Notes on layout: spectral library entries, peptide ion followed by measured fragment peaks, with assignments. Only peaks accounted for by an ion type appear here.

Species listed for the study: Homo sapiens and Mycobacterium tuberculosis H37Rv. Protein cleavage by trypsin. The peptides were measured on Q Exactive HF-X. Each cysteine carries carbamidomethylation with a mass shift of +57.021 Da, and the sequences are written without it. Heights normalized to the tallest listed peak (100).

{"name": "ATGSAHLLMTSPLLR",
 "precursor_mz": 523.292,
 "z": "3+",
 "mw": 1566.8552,
 "mz": [110.0720, 145.0970, 173.0920, 175.1190, 249.6720, 288.2030, 353.1560, 401.2850, 498.3400, 585.3700, 686.4180, 698.3910, 748.9150, 751.4070, 817.4630, 930.5420, 1043.6250],
 "abundance": [87, 76, 55, 64, 41, 30, 49, 19, 77, 37, 99, 32, 29, 33, 82, 100, 49],
 "annotation": ["immonium H", "a2", "b2", "y1", "y4(2+)", "y2", "internal GSAH", "y3", "y4", "y5", "y6", "y13(2+)", "y14(2+)", "b8", "y7", "y8", "y9"]}
Reliability: 0.99